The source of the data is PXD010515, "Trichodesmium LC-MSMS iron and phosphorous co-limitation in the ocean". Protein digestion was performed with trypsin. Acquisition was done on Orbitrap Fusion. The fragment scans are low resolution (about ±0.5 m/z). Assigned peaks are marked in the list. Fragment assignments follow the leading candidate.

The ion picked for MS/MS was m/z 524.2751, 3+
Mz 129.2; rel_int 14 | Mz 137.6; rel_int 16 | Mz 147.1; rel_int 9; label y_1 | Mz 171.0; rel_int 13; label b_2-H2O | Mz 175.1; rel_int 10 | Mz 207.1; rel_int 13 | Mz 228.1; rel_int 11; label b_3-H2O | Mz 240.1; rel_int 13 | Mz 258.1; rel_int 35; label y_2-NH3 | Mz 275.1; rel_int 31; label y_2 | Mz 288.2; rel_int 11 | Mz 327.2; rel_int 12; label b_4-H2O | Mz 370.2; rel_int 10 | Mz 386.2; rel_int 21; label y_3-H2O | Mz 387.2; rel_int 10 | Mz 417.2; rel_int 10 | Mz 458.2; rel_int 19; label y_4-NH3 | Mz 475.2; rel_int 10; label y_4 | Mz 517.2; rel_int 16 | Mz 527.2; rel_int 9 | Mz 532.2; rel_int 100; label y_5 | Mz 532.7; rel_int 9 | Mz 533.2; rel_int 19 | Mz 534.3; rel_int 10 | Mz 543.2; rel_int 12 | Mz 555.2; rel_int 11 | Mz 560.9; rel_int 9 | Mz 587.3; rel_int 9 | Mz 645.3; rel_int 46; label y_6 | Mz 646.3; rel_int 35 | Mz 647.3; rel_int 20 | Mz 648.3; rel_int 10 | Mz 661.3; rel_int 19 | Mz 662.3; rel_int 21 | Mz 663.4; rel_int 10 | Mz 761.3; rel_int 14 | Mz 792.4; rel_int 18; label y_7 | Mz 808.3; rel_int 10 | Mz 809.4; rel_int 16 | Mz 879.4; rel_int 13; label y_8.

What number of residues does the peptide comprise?
Residue count: 15.

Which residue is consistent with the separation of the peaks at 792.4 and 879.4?
The observed gap, 87.0, agrees with the residue mass of serine (S), 87.0.

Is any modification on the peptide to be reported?
No, none.

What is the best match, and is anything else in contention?
TSGVFSLSFLGAEQK, 99%

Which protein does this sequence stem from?
Flavin reductase-like, FMN-binding (Tery_1919, Q114A0), residues 63 to 77.

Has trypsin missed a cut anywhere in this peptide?
No, none.

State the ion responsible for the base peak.
Ion y_5 is the peak at m/z 532.2: the last 5 residues (GAEQK), charge 1+.

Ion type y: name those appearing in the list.
y1, y2, y4, y5, y6, y7 and y8.